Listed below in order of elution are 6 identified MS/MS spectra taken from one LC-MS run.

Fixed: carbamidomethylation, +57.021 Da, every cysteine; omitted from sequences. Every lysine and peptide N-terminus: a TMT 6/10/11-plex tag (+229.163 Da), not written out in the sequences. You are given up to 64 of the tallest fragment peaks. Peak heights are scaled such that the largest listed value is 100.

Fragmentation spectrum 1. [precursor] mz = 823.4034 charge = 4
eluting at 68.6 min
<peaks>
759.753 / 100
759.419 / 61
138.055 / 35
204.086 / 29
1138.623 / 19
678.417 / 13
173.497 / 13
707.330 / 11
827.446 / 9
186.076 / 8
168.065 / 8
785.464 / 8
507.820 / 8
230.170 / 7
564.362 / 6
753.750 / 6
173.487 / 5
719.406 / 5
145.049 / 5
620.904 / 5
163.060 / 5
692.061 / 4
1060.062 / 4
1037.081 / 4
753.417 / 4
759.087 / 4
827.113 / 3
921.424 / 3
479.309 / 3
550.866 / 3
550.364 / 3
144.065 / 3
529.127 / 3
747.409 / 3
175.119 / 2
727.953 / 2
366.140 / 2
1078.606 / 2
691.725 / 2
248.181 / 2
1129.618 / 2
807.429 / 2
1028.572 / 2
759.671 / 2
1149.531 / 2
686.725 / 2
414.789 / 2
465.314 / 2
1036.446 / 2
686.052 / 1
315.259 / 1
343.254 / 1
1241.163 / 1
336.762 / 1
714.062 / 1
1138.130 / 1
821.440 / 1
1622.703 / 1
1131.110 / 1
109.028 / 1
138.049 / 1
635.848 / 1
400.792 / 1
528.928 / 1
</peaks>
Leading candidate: IKQEGILDVDGASN[Glycan:HexNAc2Hex5]R selected as M+1
Chance of being right: 0.90
Not ruled out: none close
Peak assignments:
<peaks>
759.753 / 100 Y1 3+ M+1
759.419 / 61 Y1 3+
138.055 / 35 HexNAc fragment
204.086 / 29 HexNAc
1138.623 / 19 Y1 2+
678.417 / 13 b8 2+
173.497 / 13 none
707.330 / 11 none
827.446 / 9 Y2 3+ M+1
186.076 / 8 HexNAc-H2O
168.065 / 8 HexNAc-2H2O
785.464 / 8 b10 2+
507.820 / 8 b5 2+
230.170 / 7 intact tag
564.362 / 6 b6 2+
753.750 / 6 none
173.487 / 5 none
719.406 / 5 none
145.049 / 5 none
620.904 / 5 b7 2+
163.060 / 5 none
692.061 / 4 Y0 3+ M+1
1060.062 / 4 none
1037.081 / 4 Y0 2+
753.417 / 4 none
759.087 / 4 none
827.113 / 3 Y2 3+
921.424 / 3 none
479.309 / 3 b4 2+
550.866 / 3 none
550.364 / 3 none
144.065 / 3 HexNAc fragment
529.127 / 3 none
747.409 / 3 none
175.119 / 2 y1
727.953 / 2 b9 2+
366.140 / 2 HexHexNAc
1078.606 / 2 none
691.725 / 2 Y0 3+
248.181 / 2 none
1129.618 / 2 none
807.429 / 2 none
1028.572 / 2 none
759.671 / 2 none
1149.531 / 2 none
686.725 / 2 none
414.789 / 2 b3 2+
465.314 / 2 none
1036.446 / 2 none
686.052 / 1 none
315.259 / 1 a1
343.254 / 1 b1
1241.163 / 1 none
336.762 / 1 none
714.062 / 1 none
1138.130 / 1 none
821.440 / 1 none
1622.703 / 1 none
1131.110 / 1 none
109.028 / 1 none
138.049 / 1 none
635.848 / 1 none
400.792 / 1 none
528.928 / 1 none
</peaks>

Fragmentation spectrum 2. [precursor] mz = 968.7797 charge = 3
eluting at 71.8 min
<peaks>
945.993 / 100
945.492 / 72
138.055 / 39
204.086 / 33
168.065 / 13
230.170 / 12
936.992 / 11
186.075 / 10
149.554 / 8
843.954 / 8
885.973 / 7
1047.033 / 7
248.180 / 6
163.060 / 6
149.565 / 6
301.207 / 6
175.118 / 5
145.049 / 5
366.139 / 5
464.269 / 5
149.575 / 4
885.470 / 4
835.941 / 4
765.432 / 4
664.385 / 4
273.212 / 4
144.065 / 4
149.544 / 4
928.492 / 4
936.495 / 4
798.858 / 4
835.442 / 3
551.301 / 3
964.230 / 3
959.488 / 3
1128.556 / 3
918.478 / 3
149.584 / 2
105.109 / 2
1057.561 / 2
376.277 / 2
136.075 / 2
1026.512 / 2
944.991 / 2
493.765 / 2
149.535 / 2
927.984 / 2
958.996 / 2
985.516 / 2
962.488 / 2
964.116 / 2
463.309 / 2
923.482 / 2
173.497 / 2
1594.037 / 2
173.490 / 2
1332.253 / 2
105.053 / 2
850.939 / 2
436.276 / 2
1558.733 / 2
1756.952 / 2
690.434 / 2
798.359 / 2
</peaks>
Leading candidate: AYSLTYGAIN[Glycan:HexNAc2Hex5]QTR selected as M+1
Chance of being right: 0.90
Not ruled out: none close
Peak assignments:
<peaks>
945.993 / 100 Y1 2+ M+1
945.492 / 72 Y1 2+
138.055 / 39 HexNAc fragment
204.086 / 33 HexNAc
168.065 / 13 HexNAc-2H2O
230.170 / 12 intact tag
936.992 / 11 none
186.075 / 10 HexNAc-H2O
149.554 / 8 none
843.954 / 8 Y0 2+
885.973 / 7 none
1047.033 / 7 Y2 2+
248.180 / 6 none
163.060 / 6 none
149.565 / 6 none
301.207 / 6 b1
175.118 / 5 y1
145.049 / 5 none
366.139 / 5 HexHexNAc
464.269 / 5 b2
149.575 / 4 none
885.470 / 4 none
835.941 / 4 none
765.432 / 4 b5
664.385 / 4 b4
273.212 / 4 a1
144.065 / 4 HexNAc fragment
149.544 / 4 none
928.492 / 4 b6
936.495 / 4 none
798.858 / 4 none
835.442 / 3 none
551.301 / 3 b3
964.230 / 3 none
959.488 / 3 none
1128.556 / 3 none
918.478 / 3 none
149.584 / 2 none
105.109 / 2 none
1057.561 / 2 none
376.277 / 2 none
136.075 / 2 imm(Y)
1026.512 / 2 none
944.991 / 2 none
493.765 / 2 none
149.535 / 2 none
927.984 / 2 none
958.996 / 2 none
985.516 / 2 b7
962.488 / 2 none
964.116 / 2 none
463.309 / 2 none
923.482 / 2 none
173.497 / 2 none
1594.037 / 2 none
173.490 / 2 none
1332.253 / 2 none
105.053 / 2 none
850.939 / 2 none
436.276 / 2 a2
1558.733 / 2 none
1756.952 / 2 none
690.434 / 2 none
798.359 / 2 none
</peaks>

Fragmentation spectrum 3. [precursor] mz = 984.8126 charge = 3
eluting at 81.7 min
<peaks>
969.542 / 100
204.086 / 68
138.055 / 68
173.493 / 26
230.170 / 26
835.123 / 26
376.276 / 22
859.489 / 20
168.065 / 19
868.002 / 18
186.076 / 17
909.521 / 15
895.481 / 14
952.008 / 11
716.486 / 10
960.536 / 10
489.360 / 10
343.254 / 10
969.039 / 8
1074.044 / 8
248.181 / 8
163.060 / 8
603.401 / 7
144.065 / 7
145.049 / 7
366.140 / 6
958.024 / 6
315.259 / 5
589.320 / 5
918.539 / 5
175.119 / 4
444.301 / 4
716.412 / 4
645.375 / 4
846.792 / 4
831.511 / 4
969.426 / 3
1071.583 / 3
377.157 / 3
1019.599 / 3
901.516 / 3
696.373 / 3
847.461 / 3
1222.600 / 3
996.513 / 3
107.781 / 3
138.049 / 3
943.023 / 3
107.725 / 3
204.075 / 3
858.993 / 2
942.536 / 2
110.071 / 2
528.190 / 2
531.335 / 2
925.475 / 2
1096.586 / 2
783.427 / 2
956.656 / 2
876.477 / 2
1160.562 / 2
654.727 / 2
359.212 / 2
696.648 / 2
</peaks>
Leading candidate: ITSN[Glycan:HexNAc2Hex5]ATSDLNIK selected as M+1
Chance of being right: 0.90
Not ruled out: none close
Peak assignments:
<peaks>
969.542 / 100 Y1 2+
204.086 / 68 HexNAc
138.055 / 68 HexNAc fragment
173.493 / 26 none
230.170 / 26 intact tag
835.123 / 26 none
376.276 / 22 y1
859.489 / 20 none
168.065 / 19 HexNAc-2H2O
868.002 / 18 Y0 2+
186.076 / 17 HexNAc-H2O
909.521 / 15 none
895.481 / 14 none
952.008 / 11 none
716.486 / 10 y4
960.536 / 10 none
489.360 / 10 y2
343.254 / 10 b1
969.039 / 8 none
1074.044 / 8 none
248.181 / 8 none
163.060 / 8 none
603.401 / 7 y3
144.065 / 7 HexNAc fragment
145.049 / 7 none
366.140 / 6 HexHexNAc
958.024 / 6 none
315.259 / 5 a1
589.320 / 5 none
918.539 / 5 y6
175.119 / 4 none
444.301 / 4 b2
716.412 / 4 b5
645.375 / 4 b4
846.792 / 4 none
831.511 / 4 y5
969.426 / 3 none
1071.583 / 3 none
377.157 / 3 none
1019.599 / 3 y7
901.516 / 3 y6-NH3
696.373 / 3 none
847.461 / 3 none
1222.600 / 3 none
996.513 / 3 none
107.781 / 3 none
138.049 / 3 none
943.023 / 3 none
107.725 / 3 none
204.075 / 3 none
858.993 / 2 none
942.536 / 2 none
110.071 / 2 none
528.190 / 2 Hex2HexNAc
531.335 / 2 b3
925.475 / 2 none
1096.586 / 2 none
783.427 / 2 none
956.656 / 2 none
876.477 / 2 none
1160.562 / 2 none
654.727 / 2 none
359.212 / 2 none
696.648 / 2 none
</peaks>

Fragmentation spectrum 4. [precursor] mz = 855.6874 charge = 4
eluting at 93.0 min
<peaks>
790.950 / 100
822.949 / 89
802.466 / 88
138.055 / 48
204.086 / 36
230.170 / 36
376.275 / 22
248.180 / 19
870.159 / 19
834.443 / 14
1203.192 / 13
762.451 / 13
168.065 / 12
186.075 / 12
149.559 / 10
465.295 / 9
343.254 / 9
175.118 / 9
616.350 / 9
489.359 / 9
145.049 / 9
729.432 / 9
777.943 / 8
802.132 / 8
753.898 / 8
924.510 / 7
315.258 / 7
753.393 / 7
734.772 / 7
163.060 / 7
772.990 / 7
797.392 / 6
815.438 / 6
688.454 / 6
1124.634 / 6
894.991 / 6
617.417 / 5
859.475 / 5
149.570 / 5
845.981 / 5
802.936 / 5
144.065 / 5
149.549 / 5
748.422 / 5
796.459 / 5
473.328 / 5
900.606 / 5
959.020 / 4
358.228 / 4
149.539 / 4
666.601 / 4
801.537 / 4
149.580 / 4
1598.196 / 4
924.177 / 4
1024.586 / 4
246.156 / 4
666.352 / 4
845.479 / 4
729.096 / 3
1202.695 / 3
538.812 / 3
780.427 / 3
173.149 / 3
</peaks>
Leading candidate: QAN[Glycan:HexNAc2Hex5]DTAKDVLAQIK selected as M+1
Chance of being right: 0.90
Not ruled out: none close
Peak assignments:
<peaks>
790.950 / 100 none
822.949 / 89 none
802.466 / 88 Y1 3+
138.055 / 48 HexNAc fragment
204.086 / 36 HexNAc
230.170 / 36 intact tag
376.275 / 22 y1
248.180 / 19 none
870.159 / 19 Y2 3+
834.443 / 14 none
1203.192 / 13 Y1 2+
762.451 / 13 none
168.065 / 12 HexNAc-2H2O
186.075 / 12 HexNAc-H2O
149.559 / 10 none
465.295 / 9 none
343.254 / 9 none
175.118 / 9 none
616.350 / 9 none
489.359 / 9 y2
145.049 / 9 none
729.432 / 9 none
777.943 / 8 none
802.132 / 8 none
753.898 / 8 none
924.510 / 7 Y3 3+ M+1
315.258 / 7 none
753.393 / 7 none
734.772 / 7 Y0 3+
163.060 / 7 none
772.990 / 7 y10 2+
797.392 / 6 none
815.438 / 6 none
688.454 / 6 y4
1124.634 / 6 none
894.991 / 6 none
617.417 / 5 y3
859.475 / 5 none
149.570 / 5 none
845.981 / 5 none
802.936 / 5 none
144.065 / 5 HexNAc fragment
149.549 / 5 none
748.422 / 5 none
796.459 / 5 none
473.328 / 5 none
900.606 / 5 y6
959.020 / 4 none
358.228 / 4 b1
149.539 / 4 none
666.601 / 4 none
801.537 / 4 y5
149.580 / 4 none
1598.196 / 4 none
924.177 / 4 Y3 3+
1024.586 / 4 none
246.156 / 4 none
666.352 / 4 none
845.479 / 4 none
729.096 / 3 none
1202.695 / 3 none
538.812 / 3 none
780.427 / 3 none
173.149 / 3 none
</peaks>

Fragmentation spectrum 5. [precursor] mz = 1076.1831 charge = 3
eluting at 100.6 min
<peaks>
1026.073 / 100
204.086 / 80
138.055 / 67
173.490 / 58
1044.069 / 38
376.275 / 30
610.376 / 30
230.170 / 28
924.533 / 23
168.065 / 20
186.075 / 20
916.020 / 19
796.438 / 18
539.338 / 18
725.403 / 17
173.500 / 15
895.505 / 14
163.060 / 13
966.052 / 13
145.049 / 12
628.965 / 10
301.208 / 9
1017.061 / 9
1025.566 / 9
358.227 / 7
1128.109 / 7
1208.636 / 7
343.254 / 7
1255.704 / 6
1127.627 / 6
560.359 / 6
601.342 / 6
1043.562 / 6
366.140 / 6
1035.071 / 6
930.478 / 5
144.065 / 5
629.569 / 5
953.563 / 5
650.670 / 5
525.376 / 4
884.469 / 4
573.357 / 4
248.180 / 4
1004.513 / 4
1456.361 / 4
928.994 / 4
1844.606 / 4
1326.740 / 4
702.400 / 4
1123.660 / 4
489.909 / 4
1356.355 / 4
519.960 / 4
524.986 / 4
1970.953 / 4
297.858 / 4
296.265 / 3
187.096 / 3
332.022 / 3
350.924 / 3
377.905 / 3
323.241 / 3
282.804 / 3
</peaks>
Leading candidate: AGPN[Glycan:HexNAc2Hex6]GTLLVADAYK
Chance of being right: 0.90
Not ruled out: none close
Peak assignments:
<peaks>
1026.073 / 100 Y1 2+
204.086 / 80 HexNAc
138.055 / 67 HexNAc fragment
173.490 / 58 none
1044.069 / 38 none
376.275 / 30 y1
610.376 / 30 y3
230.170 / 28 intact tag
924.533 / 23 Y0 2+
168.065 / 20 HexNAc-2H2O
186.075 / 20 HexNAc-H2O
916.020 / 19 none
796.438 / 18 y5
539.338 / 18 y2
725.403 / 17 y4
173.500 / 15 none
895.505 / 14 y6
163.060 / 13 none
966.052 / 13 none
145.049 / 12 none
628.965 / 10 none
301.208 / 9 b1
1017.061 / 9 none
1025.566 / 9 none
358.227 / 7 b2
1128.109 / 7 none
1208.636 / 7 Y3 2+
343.254 / 7 none
1255.704 / 6 none
1127.627 / 6 Y2 2+
560.359 / 6 none
601.342 / 6 none
1043.562 / 6 none
366.140 / 6 HexHexNAc
1035.071 / 6 none
930.478 / 5 none
144.065 / 5 HexNAc fragment
629.569 / 5 none
953.563 / 5 b8
650.670 / 5 none
525.376 / 4 none
884.469 / 4 none
573.357 / 4 none
248.180 / 4 none
1004.513 / 4 none
1456.361 / 4 none
928.994 / 4 none
1844.606 / 4 none
1326.740 / 4 none
702.400 / 4 none
1123.660 / 4 b10
489.909 / 4 none
1356.355 / 4 none
519.960 / 4 none
524.986 / 4 none
1970.953 / 4 none
297.858 / 4 none
296.265 / 3 none
187.096 / 3 none
332.022 / 3 none
350.924 / 3 none
377.905 / 3 none
323.241 / 3 none
282.804 / 3 none
</peaks>

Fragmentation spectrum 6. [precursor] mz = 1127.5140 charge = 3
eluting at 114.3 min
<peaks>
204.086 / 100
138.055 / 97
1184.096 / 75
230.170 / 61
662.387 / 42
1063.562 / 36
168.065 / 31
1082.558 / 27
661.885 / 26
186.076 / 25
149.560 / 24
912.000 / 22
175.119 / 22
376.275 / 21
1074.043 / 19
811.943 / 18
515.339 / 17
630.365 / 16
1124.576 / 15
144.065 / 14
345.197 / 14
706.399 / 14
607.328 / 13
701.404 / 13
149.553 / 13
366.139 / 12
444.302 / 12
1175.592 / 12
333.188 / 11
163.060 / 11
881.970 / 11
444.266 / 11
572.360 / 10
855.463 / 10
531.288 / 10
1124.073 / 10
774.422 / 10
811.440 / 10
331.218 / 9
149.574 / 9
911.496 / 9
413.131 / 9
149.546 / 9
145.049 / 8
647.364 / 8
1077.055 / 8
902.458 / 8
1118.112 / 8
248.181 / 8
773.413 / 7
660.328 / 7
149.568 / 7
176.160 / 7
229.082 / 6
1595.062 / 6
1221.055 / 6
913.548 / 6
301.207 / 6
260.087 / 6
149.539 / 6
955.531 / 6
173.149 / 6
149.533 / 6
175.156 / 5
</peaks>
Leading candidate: TLAGEN[Glycan:HexNAc2Hex5]QTAFEIEELNR
Chance of being right: 0.90
Not ruled out: none close
Peak assignments:
<peaks>
204.086 / 100 HexNAc
138.055 / 97 HexNAc fragment
1184.096 / 75 Y1 2+
230.170 / 61 intact tag
662.387 / 42 none
1063.562 / 36 none
168.065 / 31 HexNAc-2H2O
1082.558 / 27 Y0 2+
661.885 / 26 none
186.076 / 25 HexNAc-H2O
149.560 / 24 none
912.000 / 22 none
175.119 / 22 y1
376.275 / 21 none
1074.043 / 19 none
811.943 / 18 none
515.339 / 17 b3
630.365 / 16 none
1124.576 / 15 none
144.065 / 14 HexNAc fragment
345.197 / 14 none
706.399 / 14 none
607.328 / 13 none
701.404 / 13 b5
149.553 / 13 none
366.139 / 12 HexHexNAc
444.302 / 12 b2
1175.592 / 12 none
333.188 / 11 none
163.060 / 11 none
881.970 / 11 none
444.266 / 11 none
572.360 / 10 b4
855.463 / 10 none
531.288 / 10 y4
1124.073 / 10 none
774.422 / 10 none
811.440 / 10 none
331.218 / 9 b1
149.574 / 9 none
911.496 / 9 none
413.131 / 9 none
149.546 / 9 none
145.049 / 8 none
647.364 / 8 none
1077.055 / 8 none
902.458 / 8 y7
1118.112 / 8 none
248.181 / 8 none
773.413 / 7 y6
660.328 / 7 y5
149.568 / 7 none
176.160 / 7 none
229.082 / 6 none
1595.062 / 6 none
1221.055 / 6 none
913.548 / 6 none
301.207 / 6 none
260.087 / 6 none
149.539 / 6 none
955.531 / 6 none
173.149 / 6 none
149.533 / 6 none
175.156 / 5 none
</peaks>

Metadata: organism=Sus scrofa domesticus. Sample conditions: strain: Large White; material: myocardial tissue. Enzymatic digestion was performed using trypsin. Mass spectrometer: Orbitrap Fusion. Fragmentation method: HCD.